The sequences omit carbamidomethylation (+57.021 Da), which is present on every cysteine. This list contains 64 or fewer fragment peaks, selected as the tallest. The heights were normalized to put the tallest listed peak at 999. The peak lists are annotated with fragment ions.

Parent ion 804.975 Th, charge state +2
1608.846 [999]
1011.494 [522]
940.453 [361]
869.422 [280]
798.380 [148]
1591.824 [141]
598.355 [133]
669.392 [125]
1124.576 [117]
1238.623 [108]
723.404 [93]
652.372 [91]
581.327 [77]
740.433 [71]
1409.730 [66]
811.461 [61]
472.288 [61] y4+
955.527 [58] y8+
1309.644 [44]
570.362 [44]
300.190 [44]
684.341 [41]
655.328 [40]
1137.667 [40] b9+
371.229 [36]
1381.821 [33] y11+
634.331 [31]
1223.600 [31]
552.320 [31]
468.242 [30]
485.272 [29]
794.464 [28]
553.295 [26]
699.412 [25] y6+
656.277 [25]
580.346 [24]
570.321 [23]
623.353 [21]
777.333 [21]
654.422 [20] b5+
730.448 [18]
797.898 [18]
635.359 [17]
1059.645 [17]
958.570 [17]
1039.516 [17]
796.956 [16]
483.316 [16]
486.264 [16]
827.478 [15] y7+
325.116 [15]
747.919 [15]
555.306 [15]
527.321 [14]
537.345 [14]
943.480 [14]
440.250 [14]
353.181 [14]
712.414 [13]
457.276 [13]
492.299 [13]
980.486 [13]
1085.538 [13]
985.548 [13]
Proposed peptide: NLVLK(+86.04)QQNLPVTR 35%
Measured neutral mass: 1607.935 Da

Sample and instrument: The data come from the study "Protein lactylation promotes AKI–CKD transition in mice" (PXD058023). This one is from Mus musculus. The sample: material: kidney. Enzyme used for proteolysis: trypsin. Acquisition instrument: timsTOF Pro. Processing: isotope clusters collapsed and converted to charge 1; other peaks left as measured.